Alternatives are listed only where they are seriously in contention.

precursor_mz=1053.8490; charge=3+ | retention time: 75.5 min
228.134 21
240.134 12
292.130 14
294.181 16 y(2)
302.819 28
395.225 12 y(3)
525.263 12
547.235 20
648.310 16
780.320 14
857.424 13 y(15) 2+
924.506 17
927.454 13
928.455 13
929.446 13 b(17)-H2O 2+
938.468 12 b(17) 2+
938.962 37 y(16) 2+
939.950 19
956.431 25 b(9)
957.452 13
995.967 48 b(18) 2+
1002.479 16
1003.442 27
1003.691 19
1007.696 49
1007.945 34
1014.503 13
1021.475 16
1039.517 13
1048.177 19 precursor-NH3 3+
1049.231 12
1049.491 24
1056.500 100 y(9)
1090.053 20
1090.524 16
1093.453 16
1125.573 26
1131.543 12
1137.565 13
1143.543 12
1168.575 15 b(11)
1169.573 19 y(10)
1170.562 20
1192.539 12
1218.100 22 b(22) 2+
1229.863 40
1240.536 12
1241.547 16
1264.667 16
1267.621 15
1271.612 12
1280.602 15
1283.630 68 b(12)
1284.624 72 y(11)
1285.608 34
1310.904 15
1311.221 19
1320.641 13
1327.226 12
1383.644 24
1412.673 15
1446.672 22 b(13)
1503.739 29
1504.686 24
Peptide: LGNPSRSEDVLDYGPFKDIPAYSQDTFK
Probability correct: 90%
Elemental formula: C142H211N35O47
Error: +1.7 ppm
Explained intensity: 37%
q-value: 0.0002
Organism: Mus musculus
Neutral mass: 3158.525 Da
Residues whose order the peaks leave open: L1-D9, V10-L11, G14-K17, P20-Y22, S23-D25, F27-K28

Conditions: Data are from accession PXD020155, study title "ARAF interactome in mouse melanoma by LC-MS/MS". Derived from Mus musculus. Sample details: strain: NRAS-mutated mouse melanoma cells; material: cultured melanoma cells; medium: HAM F-12 with 10% fetal bovine serum; extract: anti-ARAF immunoprecipitation, on-bead tryptic digest. Digestion was done with trypsin. MS instrument: Q Exactive HF-X | fragmentation: HCD.